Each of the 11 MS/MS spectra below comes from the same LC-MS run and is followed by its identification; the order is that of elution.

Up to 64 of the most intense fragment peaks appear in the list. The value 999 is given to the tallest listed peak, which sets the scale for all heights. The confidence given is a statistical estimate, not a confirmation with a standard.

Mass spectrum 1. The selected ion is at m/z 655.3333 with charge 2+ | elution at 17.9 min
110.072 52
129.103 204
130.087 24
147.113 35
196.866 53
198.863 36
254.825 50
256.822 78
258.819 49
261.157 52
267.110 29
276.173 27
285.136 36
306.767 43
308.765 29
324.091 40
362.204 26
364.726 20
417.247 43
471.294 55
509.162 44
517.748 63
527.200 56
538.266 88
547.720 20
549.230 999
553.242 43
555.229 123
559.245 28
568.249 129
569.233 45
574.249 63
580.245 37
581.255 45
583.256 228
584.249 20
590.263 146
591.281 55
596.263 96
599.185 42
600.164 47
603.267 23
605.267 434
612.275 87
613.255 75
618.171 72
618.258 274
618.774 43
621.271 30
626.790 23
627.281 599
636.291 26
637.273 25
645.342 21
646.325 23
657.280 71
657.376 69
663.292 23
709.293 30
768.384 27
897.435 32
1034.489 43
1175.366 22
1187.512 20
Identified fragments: 147.113 -> y1 +K | 261.157 -> y2 +N | 362.204 -> y3 +T | 768.384 -> y6 +DKY | 897.435 -> y7 +E | 1034.489 -> y8 +H | 517.748 -> y8++ | 591.281 -> y9++ +F | 276.173 -> b2 +KF | 129.103 -> y1-H2O | 130.087 -> y1-NH3 | 646.325 -> parent-H2O++ | 110.072 -> H immonium
Sequences that fit:
1) KFHEDKYTNK: 90%
Mods: none
Molecular formula: C59H88N16O18
Bonds covered: 7 of 9
Measured neutral mass: 1308.652 Da

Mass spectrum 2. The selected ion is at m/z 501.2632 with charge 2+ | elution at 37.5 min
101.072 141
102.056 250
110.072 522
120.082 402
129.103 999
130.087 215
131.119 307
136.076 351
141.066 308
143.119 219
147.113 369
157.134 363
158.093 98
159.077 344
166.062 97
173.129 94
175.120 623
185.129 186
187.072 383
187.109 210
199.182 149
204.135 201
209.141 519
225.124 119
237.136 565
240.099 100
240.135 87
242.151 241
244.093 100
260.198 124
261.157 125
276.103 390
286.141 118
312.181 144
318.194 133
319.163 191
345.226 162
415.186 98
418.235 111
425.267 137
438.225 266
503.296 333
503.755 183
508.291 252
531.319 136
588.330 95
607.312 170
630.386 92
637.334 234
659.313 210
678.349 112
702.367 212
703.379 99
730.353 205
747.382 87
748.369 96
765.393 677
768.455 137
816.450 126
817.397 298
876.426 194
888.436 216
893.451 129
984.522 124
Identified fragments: 175.120 -> y1 +R | 312.181 -> y2 +H | 425.267 -> y3 +L | 588.330 -> y4 +Y | 702.367 -> y5 +N | 817.397 -> y6 +D | 888.436 -> y7 +A | 185.129 -> b2 +LA | 158.093 -> y1-NH3 | 157.134 -> a2 | 110.072 -> H immonium | 136.076 -> Y immonium
Sequences that fit:
1) LADNYLHR: 99%
Mods: none
Molecular formula: C44H68N14O13
Bonds covered: 7 of 7
Measured neutral mass: 1000.512 Da

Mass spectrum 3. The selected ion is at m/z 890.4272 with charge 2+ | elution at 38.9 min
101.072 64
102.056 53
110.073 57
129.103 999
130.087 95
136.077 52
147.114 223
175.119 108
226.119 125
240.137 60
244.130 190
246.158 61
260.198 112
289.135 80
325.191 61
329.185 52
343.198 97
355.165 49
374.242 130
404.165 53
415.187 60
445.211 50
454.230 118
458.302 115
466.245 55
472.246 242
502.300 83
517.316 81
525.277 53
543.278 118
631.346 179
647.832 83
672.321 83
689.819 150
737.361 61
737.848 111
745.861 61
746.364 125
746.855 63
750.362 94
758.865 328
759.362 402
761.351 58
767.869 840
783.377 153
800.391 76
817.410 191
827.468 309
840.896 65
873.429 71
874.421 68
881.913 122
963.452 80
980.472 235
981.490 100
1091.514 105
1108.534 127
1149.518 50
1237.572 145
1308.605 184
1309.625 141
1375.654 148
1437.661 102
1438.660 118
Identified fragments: 147.114 -> y1 +K | 260.198 -> y2 +I | 374.242 -> y3 +N | 502.300 -> y4 +Q | 631.346 -> y5 +E | 746.364 -> y6 +D | 817.410 -> y7 +A | 980.472 -> y8 +Y | 1108.534 -> y9 +Q | 1237.572 -> y10 +E | 1308.605 -> y11 +A | 1437.661 -> y12 +E | 783.377 -> y13++ +K | 840.896 -> y14++ +D | 343.198 -> b3 +VDK | 472.246 -> b4 +E | 543.278 -> b5 +A | 672.321 -> b6 +E | 800.391 -> b7 +Q | 963.452 -> b8 +Y | 1149.518 -> b10 +AD | 129.103 -> y1-H2O | 130.087 -> y1-NH3 | 1091.514 -> y9-NH3 | 325.191 -> b3-H2O | 454.230 -> b4-H2O | 525.277 -> b5-H2O | 881.913 -> parent-NH3++ | 329.185 -> internal-KEA | 101.072 -> Q immonium | 102.056 -> E immonium | 136.077 -> Y immonium | 1438.660 -> y12 isotope
Sequences that fit:
1) VDKEAEQYADEQNIK: 99%
Mods: none
Molecular formula: C75H118N20O30
Bonds covered: 14 of 14
Measured neutral mass: 1778.840 Da

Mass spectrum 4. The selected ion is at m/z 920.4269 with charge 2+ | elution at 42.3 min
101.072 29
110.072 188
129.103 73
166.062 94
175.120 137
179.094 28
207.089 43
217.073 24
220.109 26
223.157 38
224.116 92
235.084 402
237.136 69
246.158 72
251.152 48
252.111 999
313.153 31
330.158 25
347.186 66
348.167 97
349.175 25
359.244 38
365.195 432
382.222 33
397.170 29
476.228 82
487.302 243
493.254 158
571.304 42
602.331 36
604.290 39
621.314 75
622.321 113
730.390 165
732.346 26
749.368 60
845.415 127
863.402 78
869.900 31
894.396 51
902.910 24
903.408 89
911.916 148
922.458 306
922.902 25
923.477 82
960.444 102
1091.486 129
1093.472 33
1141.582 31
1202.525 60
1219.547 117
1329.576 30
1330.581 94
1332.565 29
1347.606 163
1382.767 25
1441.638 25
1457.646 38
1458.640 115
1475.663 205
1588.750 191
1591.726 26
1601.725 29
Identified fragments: 175.120 -> y1 +R | 246.158 -> y2 +A | 359.244 -> y3 +L | 487.302 -> y4 +Q | 602.331 -> y5 +D | 730.390 -> y6 +Q | 845.415 -> y7 +D | 960.444 -> y8 +D | 1091.486 -> y9 +M | 1219.547 -> y10 +Q | 1347.606 -> y11 +Q | 1475.663 -> y12 +Q | 1588.750 -> y13 +L | 863.402 -> y14++ +H | 252.111 -> b2 +NH | 365.195 -> b3 +L | 493.254 -> b4 +Q | 621.314 -> b5 +Q | 749.368 -> b6 +Q | 1202.525 -> y10-NH3 | 1330.581 -> y11-NH3 | 1457.646 -> y12-H2O | 1458.640 -> y12-NH3 | 235.084 -> b2-NH3 | 347.186 -> b3-H2O | 348.167 -> b3-NH3 | 476.228 -> b4-NH3 | 604.290 -> b5-NH3 | 732.346 -> b6-NH3 | 224.116 -> a2 | 911.916 -> parent-NH3++ | 223.157 -> internal-HL-CO | 251.152 -> internal-HL | 101.072 -> Q immonium | 110.072 -> H immonium
Sequences that fit:
1) NHLQQQMDDQDQLAR: 99%
Mods: none
Molecular formula: C73H118N26O28S
Bonds covered: 14 of 14
Measured neutral mass: 1838.839 Da

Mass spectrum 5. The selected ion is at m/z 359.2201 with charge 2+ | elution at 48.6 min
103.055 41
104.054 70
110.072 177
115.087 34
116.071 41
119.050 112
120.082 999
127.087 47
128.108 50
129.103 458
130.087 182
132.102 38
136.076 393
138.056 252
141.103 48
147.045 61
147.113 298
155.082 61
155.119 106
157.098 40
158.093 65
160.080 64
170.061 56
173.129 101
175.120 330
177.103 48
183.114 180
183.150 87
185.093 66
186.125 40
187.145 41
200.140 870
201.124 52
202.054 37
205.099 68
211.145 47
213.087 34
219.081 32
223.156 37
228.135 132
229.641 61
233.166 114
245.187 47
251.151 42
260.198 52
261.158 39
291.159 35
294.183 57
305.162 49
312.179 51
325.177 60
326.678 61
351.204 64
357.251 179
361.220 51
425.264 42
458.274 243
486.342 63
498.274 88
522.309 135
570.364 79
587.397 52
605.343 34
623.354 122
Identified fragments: 147.113 -> y1 +K | 260.198 -> y2 +I | 357.251 -> y3 +P | 570.364 -> y6 +GGV | 205.099 -> b2 +FG | 129.103 -> y1-H2O | 130.087 -> y1-NH3 | 177.103 -> a2 | 120.082 -> F immonium
Sequences that fit:
1) FGGVPIK: 98%
Mods: none
Molecular formula: C35H56N8O8
Bonds covered: 5 of 6
Measured neutral mass: 716.426 Da

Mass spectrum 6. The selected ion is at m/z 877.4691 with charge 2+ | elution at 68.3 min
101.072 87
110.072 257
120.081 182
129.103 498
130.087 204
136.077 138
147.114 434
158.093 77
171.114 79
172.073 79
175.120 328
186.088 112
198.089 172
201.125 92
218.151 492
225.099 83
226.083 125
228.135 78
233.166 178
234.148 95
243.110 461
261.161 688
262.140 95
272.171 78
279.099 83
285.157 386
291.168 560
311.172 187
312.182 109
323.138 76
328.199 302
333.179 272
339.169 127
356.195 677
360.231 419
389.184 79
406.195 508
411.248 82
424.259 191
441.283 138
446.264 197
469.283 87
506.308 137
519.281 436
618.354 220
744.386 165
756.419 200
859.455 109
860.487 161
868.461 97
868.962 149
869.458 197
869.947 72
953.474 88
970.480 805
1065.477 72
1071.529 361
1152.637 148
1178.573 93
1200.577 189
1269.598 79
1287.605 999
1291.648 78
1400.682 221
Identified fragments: 147.114 -> y1 +K | 218.151 -> y2 +A | 333.179 -> y3 +D | 446.264 -> y4 +I | 756.419 -> y13++ | 243.110 -> b2 +QN | 129.103 -> y1-H2O | 130.087 -> y1-NH3 | 201.125 -> y2-NH3 | 225.099 -> b2-H2O | 226.083 -> b2-NH3 | 323.138 -> b3-NH3 | 1065.477 -> b9-NH3 | 1178.573 -> b10-NH3 | 1291.648 -> b11-NH3 | 101.072 -> a1 | 868.461 -> parent-H2O++ | 868.962 -> parent-NH3++ | 389.184 -> internal-PYQ | 110.072 -> H immonium | 136.077 -> Y immonium | 869.458 -> parent-NH3++ isotope
Sequences that fit:
1) QNPYQNHTVLIIDAK: 90%
Mods: none
Molecular formula: C78H124N22O24
Bonds covered: 5 of 14
Measured neutral mass: 1752.924 Da
Apparently also in the isolation window: IGNAISETPEGFEVHR/2 at m/z 878.44, with 171.114 -> b2 | 175.120 -> y1 | 285.157 -> b3 | 312.182 -> y2 | 356.195 -> b4 | 411.248 -> y3 | 469.283 -> b5 | 744.386 -> y6 | 970.480 -> y8 | 1071.529 -> y9 | 1200.577 -> y10 | 1287.605 -> y11 | 1400.682 -> y12

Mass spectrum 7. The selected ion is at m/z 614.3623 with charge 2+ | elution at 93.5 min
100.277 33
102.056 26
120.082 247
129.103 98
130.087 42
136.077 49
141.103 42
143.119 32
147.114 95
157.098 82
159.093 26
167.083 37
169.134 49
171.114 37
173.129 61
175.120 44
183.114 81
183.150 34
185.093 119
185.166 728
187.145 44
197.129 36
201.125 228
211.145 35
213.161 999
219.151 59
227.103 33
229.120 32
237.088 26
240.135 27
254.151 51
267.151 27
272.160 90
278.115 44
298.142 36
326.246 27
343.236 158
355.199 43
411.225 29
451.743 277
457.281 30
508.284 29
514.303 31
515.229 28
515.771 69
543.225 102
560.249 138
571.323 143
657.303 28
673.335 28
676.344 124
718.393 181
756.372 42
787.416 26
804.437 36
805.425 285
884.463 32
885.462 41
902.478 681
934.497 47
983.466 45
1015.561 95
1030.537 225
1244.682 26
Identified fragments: 147.114 -> y1 +K | 343.236 -> y3 +PV | 457.281 -> y4 +N | 514.303 -> y5 +G | 571.323 -> y6 +G | 718.393 -> y7 +F | 805.425 -> y8 +S | 902.478 -> y9 +P | 451.743 -> y9++ | 1015.561 -> y10 +L | 508.284 -> y10++ | 213.161 -> b2 +VL | 326.246 -> b3 +L | 129.103 -> y1-H2O | 130.087 -> y1-NH3 | 787.416 -> y8-H2O | 884.463 -> y9-H2O | 185.166 -> a2 | 157.098 -> internal-PS-CO | 167.083 -> internal-PS-H2O | 169.134 -> internal-PV-CO | 183.150 -> internal-LP-CO | 185.093 -> internal-PS | 197.129 -> internal-PV | 211.145 -> internal-LP | 560.249 -> internal-PSFGGN | 120.082 -> F immonium
Sequences that fit:
1) VLLPSFGGNPVK: 99%
Mods: none
Molecular formula: C58H94N14O15
Bonds covered: 9 of 11
Measured neutral mass: 1226.710 Da

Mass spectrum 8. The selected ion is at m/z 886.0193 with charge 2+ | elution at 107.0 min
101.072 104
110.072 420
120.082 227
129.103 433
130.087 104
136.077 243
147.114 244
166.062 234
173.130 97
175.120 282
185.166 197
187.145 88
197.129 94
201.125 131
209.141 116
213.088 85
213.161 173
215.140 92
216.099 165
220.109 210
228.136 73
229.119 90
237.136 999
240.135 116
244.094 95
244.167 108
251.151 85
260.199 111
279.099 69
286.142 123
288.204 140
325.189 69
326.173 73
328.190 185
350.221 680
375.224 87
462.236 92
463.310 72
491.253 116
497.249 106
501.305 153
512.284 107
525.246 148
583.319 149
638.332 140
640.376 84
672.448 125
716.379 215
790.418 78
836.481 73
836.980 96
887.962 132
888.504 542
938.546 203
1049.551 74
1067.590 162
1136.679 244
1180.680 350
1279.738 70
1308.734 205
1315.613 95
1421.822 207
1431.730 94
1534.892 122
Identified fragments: 147.114 -> y1 +K | 260.199 -> y2 +L | 375.224 -> y3 +D | 512.284 -> y4 +H | 583.319 -> y5 +A | 1180.680 -> y12 | 1308.734 -> y14 +GA | 1421.822 -> y15 +L | 1534.892 -> y16 +I | 836.481 -> y17++ +H | 237.136 -> b2 +VH | 350.221 -> b3 +I | 463.310 -> b4 +L | 129.103 -> y1-H2O | 130.087 -> y1-NH3 | 209.141 -> a2 | 110.072 -> H immonium | 836.980 -> y17++ isotope
Sequences that fit:
1) VHILGAGAIGSLVAHDLK: 99%
Mods: none
Molecular formula: C80H135N23O22
Bonds covered: 10 of 17
Measured neutral mass: 1770.024 Da

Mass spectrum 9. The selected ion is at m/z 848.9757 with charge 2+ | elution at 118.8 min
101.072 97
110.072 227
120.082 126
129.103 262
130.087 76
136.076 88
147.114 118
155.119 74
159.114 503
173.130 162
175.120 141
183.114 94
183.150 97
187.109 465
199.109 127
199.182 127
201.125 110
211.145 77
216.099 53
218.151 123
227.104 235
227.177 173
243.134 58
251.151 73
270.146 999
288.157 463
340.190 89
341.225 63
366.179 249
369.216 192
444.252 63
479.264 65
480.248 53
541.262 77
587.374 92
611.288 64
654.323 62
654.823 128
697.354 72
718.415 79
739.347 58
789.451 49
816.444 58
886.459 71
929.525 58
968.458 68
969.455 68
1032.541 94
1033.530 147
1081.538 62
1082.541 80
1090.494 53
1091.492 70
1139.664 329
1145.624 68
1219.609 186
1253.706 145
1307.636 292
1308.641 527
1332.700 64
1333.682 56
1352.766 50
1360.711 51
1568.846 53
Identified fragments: 175.120 -> y1 +R | 587.374 -> y4 +LWL | 816.444 -> y6 +ND | 929.525 -> y7 +I | 1139.664 -> y9 +PI | 1253.706 -> y10 +N | 1352.766 -> y11 +V | 1568.846 -> y13 +SE | 444.252 -> b4 | 199.109 -> b2-NH3 | 541.262 -> b5-NH3
Sequences that fit:
1) KSEVNPIINDLWLR: 90%
Mods: none
Molecular formula: C77H125N21O22
Bonds covered: 8 of 13
Measured neutral mass: 1695.937 Da
Apparently also in the isolation window: SVTVPELTQQMFDAK/2 at m/z 847.43, with 147.114 -> y1 | 187.109 -> b2 | 218.151 -> y2 | 288.157 -> b3 | 480.248 -> y4 | 611.288 -> y5 | 739.347 -> y6 | 968.458 -> y8 | 1081.538 -> y9 | 1307.636 -> y11

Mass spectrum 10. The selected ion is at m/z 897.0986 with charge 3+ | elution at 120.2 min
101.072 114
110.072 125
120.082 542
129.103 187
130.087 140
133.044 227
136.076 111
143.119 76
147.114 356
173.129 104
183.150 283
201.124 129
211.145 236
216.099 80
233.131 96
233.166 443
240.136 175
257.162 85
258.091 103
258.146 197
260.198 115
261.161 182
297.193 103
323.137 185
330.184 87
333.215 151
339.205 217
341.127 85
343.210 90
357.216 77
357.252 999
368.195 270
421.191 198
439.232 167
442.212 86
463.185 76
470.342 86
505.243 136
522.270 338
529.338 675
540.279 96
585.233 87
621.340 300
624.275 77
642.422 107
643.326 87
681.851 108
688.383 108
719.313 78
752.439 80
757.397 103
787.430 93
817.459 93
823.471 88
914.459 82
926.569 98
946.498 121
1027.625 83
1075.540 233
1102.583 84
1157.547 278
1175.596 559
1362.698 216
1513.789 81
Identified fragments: 147.114 -> y1 +K | 260.198 -> y2 +L | 357.252 -> y3 +P | 817.459 -> y7 | 946.498 -> y8 +E | 1075.540 -> y9 +E | 261.161 -> b2 +LF | 421.191 -> b3 +C[Carbamidomethyl] | 914.459 -> b8 | 1157.547 -> b10 +NE | 129.103 -> y1-H2O | 130.087 -> y1-NH3 | 233.166 -> a2 | 240.136 -> internal-ISG-H2O | 258.146 -> internal-ISG | 110.072 -> H immonium | 120.082 -> F immonium | 133.044 -> C(cam) immonium
Sequences that fit:
1) LFC[Carbamidomethyl]ISGHVNEPC[Carbamidomethyl]TVEEEMSIPLK: 99%
Mods: carbamidomethylation on C3 and carbamidomethylation on C12
Molecular formula: C116H185N29O38S3
Bonds covered: 10 of 22
Measured neutral mass: 2688.274 Da

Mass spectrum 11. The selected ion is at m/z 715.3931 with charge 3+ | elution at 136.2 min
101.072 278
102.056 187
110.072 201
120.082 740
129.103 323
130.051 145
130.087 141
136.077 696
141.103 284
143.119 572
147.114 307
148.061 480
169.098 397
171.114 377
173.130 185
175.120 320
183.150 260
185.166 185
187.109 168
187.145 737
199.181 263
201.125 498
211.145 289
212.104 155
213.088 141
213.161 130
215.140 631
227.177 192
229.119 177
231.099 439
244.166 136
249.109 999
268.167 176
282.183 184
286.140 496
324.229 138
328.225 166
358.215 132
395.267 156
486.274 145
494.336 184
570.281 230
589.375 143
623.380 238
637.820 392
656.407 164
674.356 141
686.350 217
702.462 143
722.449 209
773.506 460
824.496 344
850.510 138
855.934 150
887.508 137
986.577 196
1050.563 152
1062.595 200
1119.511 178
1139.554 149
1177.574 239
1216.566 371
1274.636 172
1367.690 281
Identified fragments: 147.114 -> y1 +K | 1177.574 -> y10 | 1274.636 -> y11 +P | 637.820 -> y11++ | 686.350 -> y12++ +P | 589.375 -> b5 | 702.462 -> b6 +I | 773.506 -> b7 +A | 129.103 -> y1-H2O | 130.087 -> y1-NH3 | 102.056 -> E immonium | 120.082 -> F immonium
Sequences that fit:
1) KLSIFIAPPPNDFLDESLK: 90%
Mods: none
Molecular formula: C101H158N22O29
Bonds covered: 6 of 18
Measured neutral mass: 2143.157 Da
Apparently also in the isolation window: APLLVEVQETVTE/2 at m/z 714.39, with 148.061 -> y1 | 169.098 -> b2 | 249.109 -> y2 | 282.183 -> b3 | 395.267 -> b4 | 494.336 -> b5 | 623.380 -> b6 | 722.449 -> b7 | 850.510 -> b8

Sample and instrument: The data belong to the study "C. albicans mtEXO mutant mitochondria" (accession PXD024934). Sample organism: Candida albicans. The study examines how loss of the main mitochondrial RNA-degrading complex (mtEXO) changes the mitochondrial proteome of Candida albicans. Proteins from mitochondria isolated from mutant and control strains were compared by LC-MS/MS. The sample: material: isolated mitochondria; extract: FASP trypsin digest. For digestion, trypsin was used. Instrument: LTQ Orbitrap Elite, HCD.